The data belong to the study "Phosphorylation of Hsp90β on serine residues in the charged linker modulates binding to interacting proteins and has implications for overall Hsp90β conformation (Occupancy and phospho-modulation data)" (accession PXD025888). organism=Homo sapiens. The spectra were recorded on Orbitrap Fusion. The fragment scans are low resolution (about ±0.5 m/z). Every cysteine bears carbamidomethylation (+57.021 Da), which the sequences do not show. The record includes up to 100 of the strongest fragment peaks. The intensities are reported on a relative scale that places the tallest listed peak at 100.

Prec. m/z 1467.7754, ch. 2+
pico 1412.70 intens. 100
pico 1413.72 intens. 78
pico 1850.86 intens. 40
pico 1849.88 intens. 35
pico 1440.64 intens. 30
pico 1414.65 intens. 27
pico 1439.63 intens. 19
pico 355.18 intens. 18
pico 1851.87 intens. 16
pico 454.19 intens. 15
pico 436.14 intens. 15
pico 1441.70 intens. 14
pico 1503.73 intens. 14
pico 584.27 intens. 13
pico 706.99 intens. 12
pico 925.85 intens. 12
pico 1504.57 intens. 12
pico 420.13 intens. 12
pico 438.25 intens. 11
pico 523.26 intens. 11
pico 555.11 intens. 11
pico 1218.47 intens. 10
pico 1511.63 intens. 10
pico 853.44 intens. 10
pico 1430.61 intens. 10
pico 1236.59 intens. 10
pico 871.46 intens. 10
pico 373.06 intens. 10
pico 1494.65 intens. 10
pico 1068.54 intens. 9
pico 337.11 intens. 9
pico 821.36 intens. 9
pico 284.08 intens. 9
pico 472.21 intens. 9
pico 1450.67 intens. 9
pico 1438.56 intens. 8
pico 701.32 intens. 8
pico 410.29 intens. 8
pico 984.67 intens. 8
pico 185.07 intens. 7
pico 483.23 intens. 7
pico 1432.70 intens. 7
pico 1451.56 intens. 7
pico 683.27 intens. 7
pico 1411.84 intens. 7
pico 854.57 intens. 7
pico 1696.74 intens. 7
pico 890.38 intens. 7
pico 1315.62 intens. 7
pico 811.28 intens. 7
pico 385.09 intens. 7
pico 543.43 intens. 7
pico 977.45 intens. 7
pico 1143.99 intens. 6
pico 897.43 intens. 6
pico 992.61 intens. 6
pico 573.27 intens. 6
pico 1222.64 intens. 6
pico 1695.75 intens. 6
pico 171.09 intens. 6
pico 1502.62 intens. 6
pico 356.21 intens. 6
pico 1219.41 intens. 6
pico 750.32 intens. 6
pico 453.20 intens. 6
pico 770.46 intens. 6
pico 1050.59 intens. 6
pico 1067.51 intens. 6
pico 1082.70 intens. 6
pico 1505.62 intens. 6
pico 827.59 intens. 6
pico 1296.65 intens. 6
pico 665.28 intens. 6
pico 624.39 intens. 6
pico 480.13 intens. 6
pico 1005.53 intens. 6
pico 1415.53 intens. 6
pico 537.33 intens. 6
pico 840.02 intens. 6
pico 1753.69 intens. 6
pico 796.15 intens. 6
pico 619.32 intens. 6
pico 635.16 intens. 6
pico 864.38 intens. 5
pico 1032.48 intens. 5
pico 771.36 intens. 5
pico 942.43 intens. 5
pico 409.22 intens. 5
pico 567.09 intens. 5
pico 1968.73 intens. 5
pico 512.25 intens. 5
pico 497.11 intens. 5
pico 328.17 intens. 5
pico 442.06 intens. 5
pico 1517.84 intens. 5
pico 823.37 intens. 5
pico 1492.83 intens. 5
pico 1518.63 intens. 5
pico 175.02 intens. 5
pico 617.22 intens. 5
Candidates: {"AVTTVTQSTPVPGPSVPPPEELQVSPGPR[Label:13C(6)15N(4)]": "high"}
PTMs: a heavy SILAC label on R29
Theoretical neutral mass: 2933.5374 Da
Mass error: -0.4 ppm
Matched intensity: 48%
Protein's organism: Homo sapiens
Annotated peaks:
185.07 y1+
436.14 y4+
523.26 y5+
750.32 y7+
992.61 y9+
1218.47 y11+
1315.62 y12+
1412.70 y13+
1511.63 y14+
1695.75 y16+
1849.88 y18+
925.85 y18++
171.09 b2+
373.06 b4+
472.21 b5+
573.27 b6+
701.32 b7+
355.18 b4-H2O+
454.19 b5-H2O+
555.11 b6-H2O+
683.27 b7-H2O+
770.46 b8-H2O+
871.46 b9-H2O+
1067.51 b11-H2O+
1068.54 b11-NH3+
1222.64 b13-NH3+
1494.65 y14-NH3+ or a16+
356.21 b4-H2O+ 13C
1219.41 y11+ 13C
1413.72 y13+ 13C
1696.74 y16+ 13C
1850.86 y18+ 13C